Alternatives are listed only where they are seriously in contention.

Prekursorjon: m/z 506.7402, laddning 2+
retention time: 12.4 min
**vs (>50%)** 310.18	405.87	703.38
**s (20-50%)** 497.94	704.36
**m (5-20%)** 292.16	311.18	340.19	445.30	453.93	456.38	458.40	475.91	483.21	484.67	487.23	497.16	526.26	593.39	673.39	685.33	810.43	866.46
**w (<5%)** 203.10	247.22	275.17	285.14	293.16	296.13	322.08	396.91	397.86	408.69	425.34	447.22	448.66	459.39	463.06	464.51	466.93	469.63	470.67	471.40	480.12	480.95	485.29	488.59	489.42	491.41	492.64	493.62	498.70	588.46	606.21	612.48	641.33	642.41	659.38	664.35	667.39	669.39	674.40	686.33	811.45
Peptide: TTHFTDYK
Confidence: confident, 99%
Molecular formula: C46H65N11O15
Theoretical neutral mass: 1011.4662 Da
Precursor mass error: -0.3 ppm
Intensity explained: 69%
Backbone bonds with an ion: 6 of 7
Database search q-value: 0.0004
Organism: Bacillus subtilis
Measured neutral mass: 1011.466 Da
Stretches of unproven order: T5-D6
Peaks accounted for: y2-H2O+ = 292.16 | y2+ = 310.18 | b3+ = 340.19 | y6++ = 405.87 | y7++ = 456.38 | b4+ = 487.23 | prec-H2O++ = 497.94 | y4+ = 526.26 | y5+ = 673.39 | y5+ isotope = 674.40 | b6-H2O+ = 685.33 | b6-H2O+ isotope = 686.33 | b6+ = 703.38 | b6+ isotope = 704.36 | y6+ = 810.43 | y6+ isotope = 811.45 | b7+ = 866.46

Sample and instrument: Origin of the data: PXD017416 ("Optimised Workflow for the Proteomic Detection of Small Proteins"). Species of origin: Bacillus subtilis subsp. subtilis str. 168. Sample details: strain: 168 trp+; material: cells (intracellular proteins); extract: Lys-C digest; method: LTQ Orbitrap Elite, CID. For these spectra the fragmentation method was CID. The fragment scans are low resolution (about ±0.5 m/z).